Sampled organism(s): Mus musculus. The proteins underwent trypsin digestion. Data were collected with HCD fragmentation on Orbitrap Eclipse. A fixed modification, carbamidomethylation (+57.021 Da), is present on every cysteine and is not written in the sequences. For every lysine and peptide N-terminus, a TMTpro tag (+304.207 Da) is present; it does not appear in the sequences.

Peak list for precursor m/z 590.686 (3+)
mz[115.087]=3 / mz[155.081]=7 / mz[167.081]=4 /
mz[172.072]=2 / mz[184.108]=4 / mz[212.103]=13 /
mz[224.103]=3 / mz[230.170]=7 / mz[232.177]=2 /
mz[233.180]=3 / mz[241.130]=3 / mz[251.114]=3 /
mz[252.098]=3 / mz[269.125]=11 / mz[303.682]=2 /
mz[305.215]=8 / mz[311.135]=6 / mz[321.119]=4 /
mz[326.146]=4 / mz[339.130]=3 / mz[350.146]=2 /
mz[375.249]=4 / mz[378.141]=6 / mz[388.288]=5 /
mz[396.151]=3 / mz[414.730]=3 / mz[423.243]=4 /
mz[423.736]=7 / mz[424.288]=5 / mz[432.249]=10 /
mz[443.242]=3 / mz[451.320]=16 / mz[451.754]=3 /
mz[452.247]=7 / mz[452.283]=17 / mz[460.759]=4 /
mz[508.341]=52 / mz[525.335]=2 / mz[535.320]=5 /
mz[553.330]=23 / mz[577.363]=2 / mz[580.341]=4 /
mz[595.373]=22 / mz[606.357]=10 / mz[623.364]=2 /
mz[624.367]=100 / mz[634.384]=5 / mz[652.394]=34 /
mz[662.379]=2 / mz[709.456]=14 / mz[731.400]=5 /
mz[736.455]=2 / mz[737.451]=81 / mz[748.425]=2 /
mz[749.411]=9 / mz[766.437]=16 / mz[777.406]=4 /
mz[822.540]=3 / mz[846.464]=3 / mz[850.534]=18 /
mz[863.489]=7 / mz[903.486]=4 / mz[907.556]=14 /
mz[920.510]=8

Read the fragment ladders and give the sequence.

The precursor ion (m/z 590.686, charge 3+) has a neutral mass of 1769.036 Da.

y ions: C-terminus first, starting mass water plus a proton (19.018):
y1 451.320: +432.302 = K(+304.21)
y2 508.341: +57.021 = G
y3 595.373: +87.032 = S
y4 652.394: +57.021 = G
y5 766.437: +114.043 = N
y6 863.489: +97.052 = P
y7 920.510: +57.021 = G
Delta mass, final y ion to intact peptide (MH+): 849.53 = an unresolved gap

b series | from N-terminus | start H+ (1.007):
b1 452.283: +451.276 = F with the terminal +304.21
b2 553.330: +101.047 = T
b3 624.367: +71.037 = A
b4 737.451: +113.084 = L/I
b5 850.534: +113.083 = L/I
b6 907.556: +57.022 = G

Record: peptide FTAIIGPNGSGK, matched; mass 1769.033 Da, calculated. The masses do not tell L from I, so that choice is not read from the ladders.

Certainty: 99%
Peak identities: 155.08 internal-GP; 172.07 internal-NG; 184.11 internal-PN-CO; 212.10 internal-PN; 269.13 internal-GPN; 305.22 intact tag; 326.15 internal-GPNG; 423.24 y6-H2O++; 423.74 y6-NH3++; 424.29 a1; 432.25 y6++; 451.32 y1; 451.75 y7-H2O++; 452.25 y7-NH3++; 452.28 b1; 460.76 y7++; 508.34 y2; 525.34 a2; 535.32 b2-H2O; 553.33 b2; 577.36 y3-H2O; 595.37 y3; 606.36 b3-H2O; 624.37 b3; 634.38 y4-H2O; 652.39 y4; 709.46 a4; 737.45 b4; 748.43 y5-H2O; 749.41 y5-NH3; 766.44 y5; 822.54 a5; 846.46 y6-NH3; 850.53 b5; 863.49 y6; 903.49 y7-NH3; 907.56 b6; 920.51 y7